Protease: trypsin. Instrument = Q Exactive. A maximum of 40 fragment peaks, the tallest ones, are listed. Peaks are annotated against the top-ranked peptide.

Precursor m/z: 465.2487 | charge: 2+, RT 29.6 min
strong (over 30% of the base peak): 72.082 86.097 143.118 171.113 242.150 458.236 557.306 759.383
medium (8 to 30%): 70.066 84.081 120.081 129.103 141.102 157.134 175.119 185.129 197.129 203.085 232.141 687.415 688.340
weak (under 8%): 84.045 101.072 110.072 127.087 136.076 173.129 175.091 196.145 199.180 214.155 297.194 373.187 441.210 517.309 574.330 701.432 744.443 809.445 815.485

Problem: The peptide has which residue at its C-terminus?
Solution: R, that is, arginine.

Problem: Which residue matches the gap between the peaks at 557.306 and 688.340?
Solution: Here the gap is 131.034, a match for methionine (M) with its residue mass of 131.040.

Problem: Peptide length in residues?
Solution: Number of residues: 9.

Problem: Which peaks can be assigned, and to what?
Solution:
mz,ion
70.066,imm(P)
72.082,imm(V)
84.045,imm(E-H2O)
86.097,imm(L/I)
143.118,a2
157.134,int. LA-CO
171.113,b2
175.091,int. AM-CO
175.119,y1
185.129,int. LA
197.129,int. VP
203.085,int. AM
214.155,a3
232.141,y2
242.150,b3
373.187,b4
441.210,y4-NH3
458.236,y4
557.306,y5
688.340,y6
759.383,y7

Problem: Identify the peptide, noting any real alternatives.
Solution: GLAMVPEGR [0.99]

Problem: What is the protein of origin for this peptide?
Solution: ABC transporter ATP-binding protein (E3D37_45510, A0AAX2R9M0, Burkholderia cepacia), residues 81 to 89; it is shared, with other genes numbering 10.

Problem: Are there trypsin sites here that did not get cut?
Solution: No.

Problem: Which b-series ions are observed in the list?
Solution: b2, b3 and b4.

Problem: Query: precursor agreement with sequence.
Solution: Against the calculated m/z of 465.2473, the error is +3.0 ppm.